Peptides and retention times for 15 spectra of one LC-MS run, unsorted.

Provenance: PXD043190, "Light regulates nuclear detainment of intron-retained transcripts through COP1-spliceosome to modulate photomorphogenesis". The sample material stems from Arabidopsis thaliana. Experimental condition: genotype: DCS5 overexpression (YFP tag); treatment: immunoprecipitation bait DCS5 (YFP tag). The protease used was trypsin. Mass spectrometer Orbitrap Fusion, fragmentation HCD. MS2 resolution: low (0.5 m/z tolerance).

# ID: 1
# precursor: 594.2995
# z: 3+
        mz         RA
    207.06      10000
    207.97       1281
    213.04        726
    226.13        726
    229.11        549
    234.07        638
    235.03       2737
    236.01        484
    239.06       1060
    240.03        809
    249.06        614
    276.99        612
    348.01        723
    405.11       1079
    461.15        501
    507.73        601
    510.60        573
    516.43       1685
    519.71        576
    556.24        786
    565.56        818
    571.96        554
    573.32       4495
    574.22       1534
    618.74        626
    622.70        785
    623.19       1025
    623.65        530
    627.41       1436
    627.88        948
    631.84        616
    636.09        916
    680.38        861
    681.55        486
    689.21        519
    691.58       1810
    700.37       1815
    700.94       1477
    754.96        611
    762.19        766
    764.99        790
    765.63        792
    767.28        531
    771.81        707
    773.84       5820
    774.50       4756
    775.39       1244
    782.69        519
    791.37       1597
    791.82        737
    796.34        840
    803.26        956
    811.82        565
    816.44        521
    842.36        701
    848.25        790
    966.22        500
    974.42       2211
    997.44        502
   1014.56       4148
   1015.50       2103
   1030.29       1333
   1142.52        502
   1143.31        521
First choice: SFFEQKPTKDPQNSK (99%)
Interpreted peaks:
- a2, 207.06
- y2, 234.07
- b2, 235.03
- y9^2, 507.73
- y13^3, 516.43
- y5-NH3, 556.24
- y14^3, 565.56
- y10^2, 571.96
- y5, 573.32
- y5 13C, 574.22
- y11^2, 636.09
- y12-H2O^2, 691.58
- y12^2, 700.37
- b6, 767.28
- y13^2, 773.84
- y7, 816.44
- y9, 1014.56
- y9 13C, 1015.50
- y10, 1142.52
Retention time: 28.4 min

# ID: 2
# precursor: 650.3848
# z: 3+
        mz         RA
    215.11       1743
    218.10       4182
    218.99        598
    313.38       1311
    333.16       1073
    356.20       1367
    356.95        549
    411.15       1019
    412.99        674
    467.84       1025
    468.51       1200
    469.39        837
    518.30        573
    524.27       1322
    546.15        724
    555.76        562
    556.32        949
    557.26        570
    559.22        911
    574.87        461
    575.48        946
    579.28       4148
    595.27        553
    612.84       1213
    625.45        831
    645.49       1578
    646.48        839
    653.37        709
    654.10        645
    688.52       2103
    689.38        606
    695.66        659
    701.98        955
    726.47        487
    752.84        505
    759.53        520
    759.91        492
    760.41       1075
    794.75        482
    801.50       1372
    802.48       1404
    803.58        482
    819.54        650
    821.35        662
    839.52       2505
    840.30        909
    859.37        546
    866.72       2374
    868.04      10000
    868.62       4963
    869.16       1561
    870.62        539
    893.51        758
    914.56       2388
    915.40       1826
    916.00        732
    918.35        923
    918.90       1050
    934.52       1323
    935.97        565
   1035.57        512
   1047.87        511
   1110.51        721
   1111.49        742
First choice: ITPARDGKPVLIELIDAK (99%)
Interpreted peaks:
- b2, 215.11
- y2, 218.10
- y3, 333.16
- b7^2, 356.20
- b10^2, 518.30
- y10^2, 556.32
- y5, 559.22
- b11^2, 574.87
- y16^3, 579.28
- y17^3, 612.84
- y6, 688.52
- y6 13C, 689.38
- y7, 801.50
- y15^2, 819.54
- b8, 839.52
- b16^2, 866.72
- y16^2, 868.04
- y8, 914.56
- y17^2, 918.90
- b10, 1035.57
Retention time: 59.6 min

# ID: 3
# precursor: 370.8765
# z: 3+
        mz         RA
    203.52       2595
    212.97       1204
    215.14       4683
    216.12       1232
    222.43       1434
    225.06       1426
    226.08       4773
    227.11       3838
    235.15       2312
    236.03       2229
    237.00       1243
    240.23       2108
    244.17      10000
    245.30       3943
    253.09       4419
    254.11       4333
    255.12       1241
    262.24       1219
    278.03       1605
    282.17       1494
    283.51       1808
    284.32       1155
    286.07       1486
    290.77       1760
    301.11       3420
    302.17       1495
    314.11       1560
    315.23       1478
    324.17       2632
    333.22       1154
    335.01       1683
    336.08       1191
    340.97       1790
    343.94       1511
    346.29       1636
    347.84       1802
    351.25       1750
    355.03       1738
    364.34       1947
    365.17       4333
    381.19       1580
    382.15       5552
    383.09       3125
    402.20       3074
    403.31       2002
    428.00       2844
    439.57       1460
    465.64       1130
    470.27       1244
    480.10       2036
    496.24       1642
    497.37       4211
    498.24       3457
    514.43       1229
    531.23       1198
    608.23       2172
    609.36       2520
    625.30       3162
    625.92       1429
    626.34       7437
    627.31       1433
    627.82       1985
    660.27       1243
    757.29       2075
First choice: KKPPEETGPK (99%)
Interpreted peaks:
- y2-H2O or b4^2, 226.08
- y2, 244.17
- b5^2, 290.77
- y3, 301.11
- p-H2O^3, 365.17
- y4, 402.20
- y8^2, 428.00
- y5, 531.23
- y6, 660.27
- y7, 757.29
Retention time: 15.0 min

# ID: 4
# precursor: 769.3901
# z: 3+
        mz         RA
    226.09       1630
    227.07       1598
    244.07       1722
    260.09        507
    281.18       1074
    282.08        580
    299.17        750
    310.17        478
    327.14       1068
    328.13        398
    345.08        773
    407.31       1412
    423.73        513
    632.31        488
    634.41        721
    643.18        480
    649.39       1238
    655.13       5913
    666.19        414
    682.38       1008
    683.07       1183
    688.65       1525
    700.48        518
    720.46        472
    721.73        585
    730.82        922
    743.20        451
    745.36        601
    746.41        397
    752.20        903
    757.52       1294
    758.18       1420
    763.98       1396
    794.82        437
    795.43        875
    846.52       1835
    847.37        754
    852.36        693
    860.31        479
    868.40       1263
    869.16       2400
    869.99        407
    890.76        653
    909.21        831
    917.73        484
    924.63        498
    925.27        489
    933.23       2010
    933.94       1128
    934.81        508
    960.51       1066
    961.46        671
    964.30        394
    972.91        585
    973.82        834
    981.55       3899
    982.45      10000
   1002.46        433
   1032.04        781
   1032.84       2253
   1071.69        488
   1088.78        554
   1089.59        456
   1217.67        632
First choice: ENTPEFEELEKNPDKVFLK (99%)
Interpreted peaks:
- b2-H2O, 226.09
- b2, 244.07
- y2, 260.09
- b3-H2O, 327.14
- b3, 345.08
- y3, 407.31
- y7^2, 423.73
- y5, 634.41
- y16^3, 655.13
- y11^2, 666.19
- y17^3, 688.65
- b12^2 or y12^2, 730.82
- y13^2, 795.43
- y7, 846.52
- y14^2, 868.40
- y15^2, 933.23
- y8, 960.51
- y8 13C, 961.46
- y16^2, 981.55
- y17^2, 1032.04
- y9, 1088.78
- y10, 1217.67
Retention time: 57.3 min

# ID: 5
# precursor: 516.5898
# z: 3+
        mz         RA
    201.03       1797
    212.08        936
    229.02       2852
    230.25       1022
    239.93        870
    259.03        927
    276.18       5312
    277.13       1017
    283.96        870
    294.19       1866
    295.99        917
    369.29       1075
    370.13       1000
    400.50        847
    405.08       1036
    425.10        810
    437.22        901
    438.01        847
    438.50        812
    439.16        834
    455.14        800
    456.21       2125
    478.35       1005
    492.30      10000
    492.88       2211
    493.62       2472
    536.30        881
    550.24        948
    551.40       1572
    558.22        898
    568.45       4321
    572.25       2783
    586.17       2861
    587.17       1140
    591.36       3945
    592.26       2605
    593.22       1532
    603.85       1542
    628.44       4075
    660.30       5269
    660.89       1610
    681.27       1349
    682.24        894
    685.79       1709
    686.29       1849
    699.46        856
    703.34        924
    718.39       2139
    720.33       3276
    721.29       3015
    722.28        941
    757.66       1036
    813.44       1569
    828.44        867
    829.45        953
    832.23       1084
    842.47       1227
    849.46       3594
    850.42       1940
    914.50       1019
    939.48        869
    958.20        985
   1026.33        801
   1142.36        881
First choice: QQESLLEEVSETR (99%)
Interpreted peaks:
- y2, 276.18
- b4-NH3, 456.21
- y4, 492.30
- b10^2, 572.25
- y5, 591.36
- b6, 699.46
- y6-NH3, 703.34
- y6, 720.33
- b7, 828.44
- y7, 849.46
- y7 13C, 850.42
- b8-H2O, 939.48
Retention time: 56.1 min

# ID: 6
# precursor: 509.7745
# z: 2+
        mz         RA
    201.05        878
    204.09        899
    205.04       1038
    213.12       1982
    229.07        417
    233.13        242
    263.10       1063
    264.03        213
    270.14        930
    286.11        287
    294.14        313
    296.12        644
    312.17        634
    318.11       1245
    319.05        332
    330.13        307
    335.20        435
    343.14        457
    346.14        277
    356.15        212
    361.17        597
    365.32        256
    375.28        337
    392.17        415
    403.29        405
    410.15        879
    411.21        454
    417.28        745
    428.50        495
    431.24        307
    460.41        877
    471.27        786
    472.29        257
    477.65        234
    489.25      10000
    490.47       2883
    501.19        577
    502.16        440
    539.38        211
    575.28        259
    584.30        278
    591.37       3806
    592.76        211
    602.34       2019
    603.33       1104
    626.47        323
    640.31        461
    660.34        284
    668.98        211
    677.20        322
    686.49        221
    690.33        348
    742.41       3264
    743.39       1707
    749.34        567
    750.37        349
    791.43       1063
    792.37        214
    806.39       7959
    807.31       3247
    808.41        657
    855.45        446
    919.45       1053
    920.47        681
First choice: VLGM[Oxidation]IPGMGK (99%)
Interpreted peaks:
- y2, 204.09
- b2, 213.12
- b3, 270.14
- y3-NH3, 318.11
- y3, 335.20
- y4, 392.17
- b4, 417.28
- y9^2, 460.41
- y5-H2O, 471.27
- y5, 489.25
- y6-H2O, 584.30
- y6, 602.34
- y7, 749.34
- y7 13C, 750.37
- y8, 806.39
- y8 13C, 807.31
- y9, 919.45
- y9 13C, 920.47
Retention time: 47.7 min

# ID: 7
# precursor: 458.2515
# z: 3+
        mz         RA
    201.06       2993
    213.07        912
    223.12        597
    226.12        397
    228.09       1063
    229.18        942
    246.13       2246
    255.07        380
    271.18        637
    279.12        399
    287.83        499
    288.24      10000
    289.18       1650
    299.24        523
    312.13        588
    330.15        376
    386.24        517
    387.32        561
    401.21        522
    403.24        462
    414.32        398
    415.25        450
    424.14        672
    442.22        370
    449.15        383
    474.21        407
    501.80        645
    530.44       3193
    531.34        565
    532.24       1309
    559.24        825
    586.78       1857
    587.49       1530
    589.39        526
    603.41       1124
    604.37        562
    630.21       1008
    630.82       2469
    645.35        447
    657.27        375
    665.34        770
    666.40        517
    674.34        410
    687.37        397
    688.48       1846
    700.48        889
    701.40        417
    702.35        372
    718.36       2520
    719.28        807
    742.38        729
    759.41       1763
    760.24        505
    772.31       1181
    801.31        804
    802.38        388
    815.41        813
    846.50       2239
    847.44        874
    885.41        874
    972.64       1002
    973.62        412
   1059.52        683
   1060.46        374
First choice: LSLGGVKDEADIR (99%)
Interpreted peaks:
- b2, 201.06
- y2-NH3, 271.18
- y2, 288.24
- y3, 403.24
- y4, 474.21
- y9^2, 501.80
- y10^2, 530.44
- y11^2, 586.78
- y5, 603.41
- y5 13C, 604.37
- y12^2, 630.82
- y6, 718.36
- y6 13C, 719.28
- y7, 846.50
- y7 13C, 847.44
- y10, 1059.52
- y10 13C, 1060.46
Retention time: 43.5 min

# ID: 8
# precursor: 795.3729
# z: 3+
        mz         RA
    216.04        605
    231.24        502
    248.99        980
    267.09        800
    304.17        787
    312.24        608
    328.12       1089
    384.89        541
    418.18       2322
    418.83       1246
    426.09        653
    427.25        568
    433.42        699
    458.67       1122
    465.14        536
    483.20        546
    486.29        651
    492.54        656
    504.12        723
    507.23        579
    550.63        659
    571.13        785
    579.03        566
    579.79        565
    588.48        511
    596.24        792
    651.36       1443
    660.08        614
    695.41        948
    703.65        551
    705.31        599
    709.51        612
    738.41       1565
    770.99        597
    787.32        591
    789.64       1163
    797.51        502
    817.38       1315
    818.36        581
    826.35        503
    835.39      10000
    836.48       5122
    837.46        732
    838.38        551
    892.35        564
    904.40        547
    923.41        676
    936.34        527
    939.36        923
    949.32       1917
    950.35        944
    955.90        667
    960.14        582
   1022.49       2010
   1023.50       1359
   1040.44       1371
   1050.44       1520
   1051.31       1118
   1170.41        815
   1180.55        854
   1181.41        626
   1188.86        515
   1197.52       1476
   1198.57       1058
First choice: LGPNDVVDETFFTNPSFAEER (99%)
Interpreted peaks:
- y2, 304.17
- y7^2, 418.18
- y4-H2O, 486.29
- y4, 504.12
- b6, 596.24
- y5, 651.36
- b7, 695.41
- y6, 738.41
- p-H2O^3, 789.64
- y7-H2O, 817.38
- y7, 835.39
- y7 13C, 836.48
- b9, 939.36
- y8, 949.32
- y8 13C, 950.35
- b10-H2O, 1022.49
- b10-H2O 13C, 1023.50
- b10, 1040.44
- y9, 1050.44
- y9 13C, 1051.31
- y10-NH3, 1180.55
- y10-NH3 13C, 1181.41
- y10, 1197.52
- y10 13C, 1198.57
Retention time: 73.8 min

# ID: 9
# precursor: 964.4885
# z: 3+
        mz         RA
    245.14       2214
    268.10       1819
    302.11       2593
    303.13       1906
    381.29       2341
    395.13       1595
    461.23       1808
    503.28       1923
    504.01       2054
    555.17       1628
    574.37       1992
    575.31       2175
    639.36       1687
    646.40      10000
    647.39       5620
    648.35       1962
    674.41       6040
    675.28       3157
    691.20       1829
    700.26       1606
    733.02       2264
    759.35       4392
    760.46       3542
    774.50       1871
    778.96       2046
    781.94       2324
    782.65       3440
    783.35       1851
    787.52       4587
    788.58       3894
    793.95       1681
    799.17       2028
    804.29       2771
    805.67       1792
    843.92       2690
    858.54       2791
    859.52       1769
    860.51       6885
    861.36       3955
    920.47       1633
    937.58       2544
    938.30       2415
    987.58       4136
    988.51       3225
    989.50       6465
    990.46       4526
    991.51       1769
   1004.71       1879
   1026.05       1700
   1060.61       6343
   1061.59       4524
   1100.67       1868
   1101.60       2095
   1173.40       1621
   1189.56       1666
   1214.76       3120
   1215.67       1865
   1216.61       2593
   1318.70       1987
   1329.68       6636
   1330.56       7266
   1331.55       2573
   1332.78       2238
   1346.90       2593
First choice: [Gln->pyro-Glu]-QRIPPVLAELNDPM[Oxidation]EEAETIANASGVK (99%)
Interpreted peaks:
- b2, 268.10
- b3, 381.29
- y5 or b4-NH3, 461.23
- y6 or b5, 575.31
- y7, 646.40
- y7 13C, 647.39
- b6, 674.41
- b6 13C, 675.28
- y8, 759.35
- y15^2, 781.94
- b7 or b14^2, 787.52
- b8, 858.54
- b8 13C, 859.52
- y9, 860.51
- y9 13C, 861.36
- b9, 987.58
- b9 13C, 988.51
- y10, 989.50
- y10 13C, 990.46
- y11, 1060.61
- y11 13C, 1061.59
- b10, 1100.67
- y12, 1189.56
- b11, 1214.76
- b11 13C, 1215.67
- y13, 1318.70
- b12, 1329.68
Retention time: 80.1 min

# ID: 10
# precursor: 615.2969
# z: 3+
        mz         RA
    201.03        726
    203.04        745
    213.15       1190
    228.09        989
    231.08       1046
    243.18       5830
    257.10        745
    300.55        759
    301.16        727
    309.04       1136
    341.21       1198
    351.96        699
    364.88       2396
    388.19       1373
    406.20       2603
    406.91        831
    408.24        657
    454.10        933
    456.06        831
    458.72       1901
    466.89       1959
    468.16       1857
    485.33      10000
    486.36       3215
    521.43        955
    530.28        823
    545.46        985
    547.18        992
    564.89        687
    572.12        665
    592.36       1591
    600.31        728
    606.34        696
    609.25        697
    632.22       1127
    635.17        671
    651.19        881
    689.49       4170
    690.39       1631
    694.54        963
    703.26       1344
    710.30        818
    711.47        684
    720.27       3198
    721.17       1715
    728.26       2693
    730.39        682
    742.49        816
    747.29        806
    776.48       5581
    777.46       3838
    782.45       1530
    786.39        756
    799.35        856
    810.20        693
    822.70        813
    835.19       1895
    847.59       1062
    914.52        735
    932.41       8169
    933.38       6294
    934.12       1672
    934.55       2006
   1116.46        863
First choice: TEAALNQALPDQADGSSR (99%)
Interpreted peaks:
- a2, 203.04
- b2-H2O, 213.15
- b2, 231.08
- y4-H2O, 388.19
- y4, 406.20
- y9^2, 466.89
- b5-H2O, 468.16
- y5, 521.43
- y6, 592.36
- b6, 600.31
- y7-NH3, 703.26
- b7-H2O, 710.30
- y7, 720.27
- y7 13C, 721.17
- b7, 728.26
- b8-NH3, 782.45
- b8, 799.35
- y8 or b17^2, 835.19
- y9, 932.41
- y11, 1116.46
Retention time: 41.7 min

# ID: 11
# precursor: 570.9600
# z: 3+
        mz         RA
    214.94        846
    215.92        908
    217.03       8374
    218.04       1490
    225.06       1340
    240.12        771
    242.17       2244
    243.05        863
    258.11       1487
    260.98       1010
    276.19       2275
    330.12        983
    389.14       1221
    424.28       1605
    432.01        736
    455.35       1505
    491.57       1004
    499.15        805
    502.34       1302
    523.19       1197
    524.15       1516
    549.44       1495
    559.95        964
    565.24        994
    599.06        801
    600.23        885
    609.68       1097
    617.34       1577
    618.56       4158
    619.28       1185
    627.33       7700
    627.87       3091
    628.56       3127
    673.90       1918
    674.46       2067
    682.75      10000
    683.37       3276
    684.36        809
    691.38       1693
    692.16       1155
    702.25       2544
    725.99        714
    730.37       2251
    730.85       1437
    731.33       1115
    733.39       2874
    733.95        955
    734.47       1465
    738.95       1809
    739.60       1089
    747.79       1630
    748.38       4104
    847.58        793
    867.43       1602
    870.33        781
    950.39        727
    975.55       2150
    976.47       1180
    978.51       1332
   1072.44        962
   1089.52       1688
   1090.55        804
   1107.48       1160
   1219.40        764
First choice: SELQGTNNHLDLLEK (99%)
Interpreted peaks:
- b2, 217.03
- y2-H2O or b5^2, 258.11
- y2, 276.19
- b3, 330.12
- y3, 389.14
- y8^2 or b9^2, 491.57
- y4, 502.34
- p-H2O^3, 565.24
- y10^2, 599.06
- y5, 617.34
- y11^2, 627.33
- y12^2, 691.38
- y6, 730.37
- y13^2, 748.38
- y7, 867.43
Retention time: 45.6 min

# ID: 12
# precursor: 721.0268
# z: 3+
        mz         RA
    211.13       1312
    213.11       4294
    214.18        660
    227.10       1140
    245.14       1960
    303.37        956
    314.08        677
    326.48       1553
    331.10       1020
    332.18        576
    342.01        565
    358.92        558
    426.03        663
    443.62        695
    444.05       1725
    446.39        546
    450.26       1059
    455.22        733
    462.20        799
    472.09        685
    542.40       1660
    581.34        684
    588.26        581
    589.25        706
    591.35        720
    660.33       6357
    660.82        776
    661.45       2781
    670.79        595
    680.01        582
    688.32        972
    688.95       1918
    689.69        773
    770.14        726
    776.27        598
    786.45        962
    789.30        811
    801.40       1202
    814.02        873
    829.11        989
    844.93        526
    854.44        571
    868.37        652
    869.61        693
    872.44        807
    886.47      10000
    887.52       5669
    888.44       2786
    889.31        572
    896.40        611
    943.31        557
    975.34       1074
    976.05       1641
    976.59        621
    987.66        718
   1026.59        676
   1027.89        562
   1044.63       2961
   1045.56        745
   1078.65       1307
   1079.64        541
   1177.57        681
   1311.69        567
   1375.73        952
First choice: IVLESPM[Oxidation]PSM[Oxidation]GTPEPLFQR (99%)
Interpreted peaks:
- b2, 213.11
- y2, 303.37
- y7^2, 444.05
- y3, 450.26
- b4, 455.22
- b5, 542.40
- y5, 660.33
- y12^2, 688.32
- b7, 786.45
- y14-H2O^2, 801.40
- y15-H2O^2, 844.93
- y7, 886.47
- y7 13C, 887.52
- y17^2, 975.34
- y8, 987.66
- y9-H2O, 1026.59
- y9, 1044.63
- y9 13C, 1045.56
- y12, 1375.73
Retention time: 61.4 min

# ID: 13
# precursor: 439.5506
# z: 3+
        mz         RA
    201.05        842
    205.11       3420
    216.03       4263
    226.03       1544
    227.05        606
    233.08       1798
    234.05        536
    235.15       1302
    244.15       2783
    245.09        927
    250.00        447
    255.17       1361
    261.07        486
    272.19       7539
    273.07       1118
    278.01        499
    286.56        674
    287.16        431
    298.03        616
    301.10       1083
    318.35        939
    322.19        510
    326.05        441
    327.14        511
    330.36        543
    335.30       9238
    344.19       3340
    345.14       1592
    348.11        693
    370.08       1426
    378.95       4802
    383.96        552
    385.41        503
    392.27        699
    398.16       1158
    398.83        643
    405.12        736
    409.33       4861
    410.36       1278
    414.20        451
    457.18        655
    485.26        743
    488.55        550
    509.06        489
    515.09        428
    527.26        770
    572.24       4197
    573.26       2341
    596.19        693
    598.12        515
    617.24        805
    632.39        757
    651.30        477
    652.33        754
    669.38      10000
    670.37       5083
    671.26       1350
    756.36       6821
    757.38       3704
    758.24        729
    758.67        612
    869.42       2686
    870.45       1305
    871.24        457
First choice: NEGFLSPYHPR (99%)
Interpreted peaks:
- y3^2, 205.11
- a2, 216.03
- b2-H2O, 226.03
- b2, 244.15
- y2-NH3, 255.17
- y2, 272.19
- b3, 301.10
- y5^2, 335.30
- y6^2, 378.95
- y3, 409.33
- y3 13C, 410.36
- y4, 572.24
- y5-NH3, 652.33
- y5, 669.38
- y5 13C, 670.37
- y6, 756.36
- y6 13C, 757.38
- y7, 869.42
- y7 13C, 870.45
Retention time: 40.7 min

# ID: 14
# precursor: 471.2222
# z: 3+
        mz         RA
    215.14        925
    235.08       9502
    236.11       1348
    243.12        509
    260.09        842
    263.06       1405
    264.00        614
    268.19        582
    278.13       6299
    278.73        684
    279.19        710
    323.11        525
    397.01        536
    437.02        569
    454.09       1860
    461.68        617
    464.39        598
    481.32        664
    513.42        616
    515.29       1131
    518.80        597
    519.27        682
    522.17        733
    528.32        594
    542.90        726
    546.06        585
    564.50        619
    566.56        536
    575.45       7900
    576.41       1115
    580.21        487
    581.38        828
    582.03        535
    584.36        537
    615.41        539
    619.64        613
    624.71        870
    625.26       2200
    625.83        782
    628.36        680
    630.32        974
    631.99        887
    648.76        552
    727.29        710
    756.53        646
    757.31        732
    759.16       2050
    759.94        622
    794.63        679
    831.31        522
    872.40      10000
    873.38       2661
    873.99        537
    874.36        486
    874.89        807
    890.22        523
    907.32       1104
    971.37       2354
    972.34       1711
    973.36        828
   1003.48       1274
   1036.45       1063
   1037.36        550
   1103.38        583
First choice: YVLENRDEDMK (99%)
Interpreted peaks:
- a2, 235.08
- y2-H2O, 260.09
- b2, 263.06
- y2, 278.13
- y7^2, 454.09
- y8^2, 518.80
- y4, 522.17
- y9^2, 575.45
- b6-H2O, 757.31
- b7-H2O, 872.40
- b7-H2O 13C, 873.38
- y7, 907.32
- y8, 1036.45
- y8 13C, 1037.36
Retention time: 30.9 min

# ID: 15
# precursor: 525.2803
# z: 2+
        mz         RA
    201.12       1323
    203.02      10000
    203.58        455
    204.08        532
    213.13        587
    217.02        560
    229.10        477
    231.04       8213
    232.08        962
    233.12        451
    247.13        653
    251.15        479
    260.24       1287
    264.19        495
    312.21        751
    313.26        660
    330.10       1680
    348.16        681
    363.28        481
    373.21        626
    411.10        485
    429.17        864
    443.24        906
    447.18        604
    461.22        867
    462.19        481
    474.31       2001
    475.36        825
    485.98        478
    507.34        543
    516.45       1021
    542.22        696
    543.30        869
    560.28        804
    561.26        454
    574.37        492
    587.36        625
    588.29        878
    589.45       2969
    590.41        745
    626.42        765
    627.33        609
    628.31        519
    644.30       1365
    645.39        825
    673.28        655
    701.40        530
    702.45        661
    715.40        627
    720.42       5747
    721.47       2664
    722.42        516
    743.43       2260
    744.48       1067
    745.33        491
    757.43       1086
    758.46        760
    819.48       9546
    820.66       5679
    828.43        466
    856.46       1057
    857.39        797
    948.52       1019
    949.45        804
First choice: TEVMDTLLK (99%)
Interpreted peaks:
- a2, 203.02
- b2-H2O, 213.13
- b2, 231.04
- y2, 260.24
- b3-H2O, 312.21
- b3, 330.10
- y3, 373.21
- b4-H2O, 443.24
- b4, 461.22
- y4, 474.31
- y4 13C, 475.36
- p-H2O^2, 516.45
- y5, 589.45
- y5 13C, 590.41
- y6-H2O, 702.45
- y6, 720.42
- y6 13C, 721.47
- y7, 819.48
- y7 13C, 820.66
- y8, 948.52
Retention time: 52.9 min